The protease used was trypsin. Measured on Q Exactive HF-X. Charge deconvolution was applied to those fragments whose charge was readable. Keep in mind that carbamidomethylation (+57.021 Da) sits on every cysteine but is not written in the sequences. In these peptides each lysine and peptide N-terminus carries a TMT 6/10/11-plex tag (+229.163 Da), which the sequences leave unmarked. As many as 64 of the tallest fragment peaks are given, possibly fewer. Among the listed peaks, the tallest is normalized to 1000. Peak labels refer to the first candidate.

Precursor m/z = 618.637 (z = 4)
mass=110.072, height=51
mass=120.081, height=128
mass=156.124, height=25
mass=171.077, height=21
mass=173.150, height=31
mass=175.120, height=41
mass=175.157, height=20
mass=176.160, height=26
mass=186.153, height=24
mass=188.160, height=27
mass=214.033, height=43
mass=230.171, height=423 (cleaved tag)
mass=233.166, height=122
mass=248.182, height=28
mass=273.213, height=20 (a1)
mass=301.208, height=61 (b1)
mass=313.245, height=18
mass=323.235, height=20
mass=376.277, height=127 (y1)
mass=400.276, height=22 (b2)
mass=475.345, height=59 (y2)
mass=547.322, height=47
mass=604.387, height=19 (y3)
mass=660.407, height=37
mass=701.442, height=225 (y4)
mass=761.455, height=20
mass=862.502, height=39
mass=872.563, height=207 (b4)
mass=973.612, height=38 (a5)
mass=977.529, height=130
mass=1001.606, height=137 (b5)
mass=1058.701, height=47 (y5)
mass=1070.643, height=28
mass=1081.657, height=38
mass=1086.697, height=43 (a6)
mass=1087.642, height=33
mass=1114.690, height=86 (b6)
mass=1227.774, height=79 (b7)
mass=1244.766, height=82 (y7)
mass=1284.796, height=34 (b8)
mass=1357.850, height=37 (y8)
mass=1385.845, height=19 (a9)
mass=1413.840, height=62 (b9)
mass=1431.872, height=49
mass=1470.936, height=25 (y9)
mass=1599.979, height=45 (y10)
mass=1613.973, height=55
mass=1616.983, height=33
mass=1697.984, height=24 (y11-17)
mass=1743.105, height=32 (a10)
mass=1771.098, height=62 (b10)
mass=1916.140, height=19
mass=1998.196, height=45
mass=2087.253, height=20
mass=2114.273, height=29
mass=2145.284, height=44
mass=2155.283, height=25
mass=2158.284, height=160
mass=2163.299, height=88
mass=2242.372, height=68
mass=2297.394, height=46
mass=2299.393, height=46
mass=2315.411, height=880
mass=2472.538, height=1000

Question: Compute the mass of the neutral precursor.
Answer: With 1.00728 as the proton mass, (m/z − 1.00728) × 4 = 2470.519 Da.

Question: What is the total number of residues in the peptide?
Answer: 14 amino acid residues.

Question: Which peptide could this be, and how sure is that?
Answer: AVKDELLGEKPEVK
Confidence: 99%
Other contenders: none

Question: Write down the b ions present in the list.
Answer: b1, b2, b4, b5, b6, b7, b8, b9 and b10.

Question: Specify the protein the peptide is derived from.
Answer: Nuclear factor 1 C-type (NFIC, P08651), residues 56 to 69.